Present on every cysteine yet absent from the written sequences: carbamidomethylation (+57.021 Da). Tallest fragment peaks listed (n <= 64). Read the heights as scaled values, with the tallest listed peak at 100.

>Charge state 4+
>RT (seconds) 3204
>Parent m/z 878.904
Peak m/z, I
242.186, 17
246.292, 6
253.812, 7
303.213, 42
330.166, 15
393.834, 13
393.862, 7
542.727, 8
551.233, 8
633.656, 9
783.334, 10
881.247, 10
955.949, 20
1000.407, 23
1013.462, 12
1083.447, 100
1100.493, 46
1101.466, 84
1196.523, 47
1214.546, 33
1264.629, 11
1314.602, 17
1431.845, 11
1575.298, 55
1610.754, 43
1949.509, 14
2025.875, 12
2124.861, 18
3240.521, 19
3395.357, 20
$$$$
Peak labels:
| m/z | ion |
|---|---|
| 303.213 | y2 |
| 393.862 | y8^3+ |
| 1610.754 | y13 |
| 955.949 | y16^2+ |
| 1013.462 | y17^2+ |
| 1100.493 | y19^2+ |
| 1314.602 | y23^2+ |
| 1000.407 | b9 |
| 1101.466 | b10 |
| 551.233 | b10^2+ |
| 1214.546 | b11 |
| 1083.447 | b10-H2O |
| 542.727 | b10-NH3^2+ |
| 1196.523 | b11-H2O |
| 330.166 | int DTI |
Peptide: ANNSVHDFDTIVSSDSNVGGTESWREEFEKR (confidence 90%)
Molecular formula: C148H222N44O56; Theoretical neutral mass: 3511.5876 Da; Backbone bonds with an ion: 10 of 30; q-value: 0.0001; From protein: Clathrin light chain (G4VKR5); Position in protein: 79-109; Species: Schistosoma mansoni; Measured neutral mass: 3511.587 Da

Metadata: Species sampled: Schistosoma mansoni. Recorded for this sample: material: esophageal fragment; time: adult, 45 days after mouse infection. Protease used: trypsin.